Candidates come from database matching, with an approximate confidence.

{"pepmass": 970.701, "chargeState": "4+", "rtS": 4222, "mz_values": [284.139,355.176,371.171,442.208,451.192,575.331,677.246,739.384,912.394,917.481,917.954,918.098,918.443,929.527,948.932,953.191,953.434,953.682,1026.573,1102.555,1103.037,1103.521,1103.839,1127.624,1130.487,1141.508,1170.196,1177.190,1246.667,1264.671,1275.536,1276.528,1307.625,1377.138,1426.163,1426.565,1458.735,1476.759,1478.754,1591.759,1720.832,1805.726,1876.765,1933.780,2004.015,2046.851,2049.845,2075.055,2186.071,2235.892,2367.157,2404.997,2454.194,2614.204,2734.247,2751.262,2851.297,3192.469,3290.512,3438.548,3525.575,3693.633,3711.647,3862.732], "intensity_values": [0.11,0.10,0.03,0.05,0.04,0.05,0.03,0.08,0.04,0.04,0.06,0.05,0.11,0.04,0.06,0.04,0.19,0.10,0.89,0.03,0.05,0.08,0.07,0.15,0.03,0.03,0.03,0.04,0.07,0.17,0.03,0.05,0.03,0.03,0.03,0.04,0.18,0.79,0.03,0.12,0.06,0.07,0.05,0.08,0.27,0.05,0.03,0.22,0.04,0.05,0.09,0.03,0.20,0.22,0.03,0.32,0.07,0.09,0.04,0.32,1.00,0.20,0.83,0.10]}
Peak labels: 575.331 [y4], 929.527 [y7], 1026.573 [y8], 1127.624 [y9], 1264.671 [y10], 1476.759 [y12], 1591.759 [y13], 1720.832 [y14], 2004.015 [y17], 2075.055 [y18], 1102.555 [y19++], 2367.157 [y20], 2454.194 [y21], 2614.204 [y22], 1307.625 [y22++], 2751.262 [y23], 3192.469 [y27], 3438.548 [y29], 3525.575 [y30], 3711.647 [y31], 355.176 [b3], 442.208 [b4], 1426.565 [b12], 1805.726 [b15], 1876.765 [b16], 1933.780 [b17], 2046.851 [b18], 1246.667 [y10-H2O], 1458.735 [y12-H2O], 2186.071 [y19-H2O], 2734.247 [y23-NH3], 3290.512 [y28-NH3], 3693.633 [y31-H2O], 284.139 [internal PW], 371.171 [internal PWS], 451.192 [internal PDHT]
Candidates, best first:
* APWSMDDNLVHC[Carbamidomethyl]SYEAGILEDPDHTPPKELWTR - 99%
Modified residues: carbamidomethylation on C12; Chemical formula: C171H251N45O55S2; Calculated mass: 3878.7669 Da; Intensity explained: 82%; Bonds covered: 21 of 32; Source protein: Argininosuccinate synthase (SMACR_05724, A0A8S9A3T6); Protein positions: 182-214; Residues the ladder does not order: A1-P2, M5-D6, D7-V10, P22-D23, P27-E29, L30-R33

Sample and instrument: Source species: Sordaria macrospora. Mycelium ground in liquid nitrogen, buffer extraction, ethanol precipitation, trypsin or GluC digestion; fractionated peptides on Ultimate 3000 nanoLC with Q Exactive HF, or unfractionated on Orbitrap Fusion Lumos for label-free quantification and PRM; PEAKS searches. The sample: strain: R19027 (wild type); genotype: wild type; genome: PRJNA391581; material: mycelium; time: 7 days; medium: BMM liquid medium; method: trypsin digestion, pH 8. Protein cleavage by trypsin.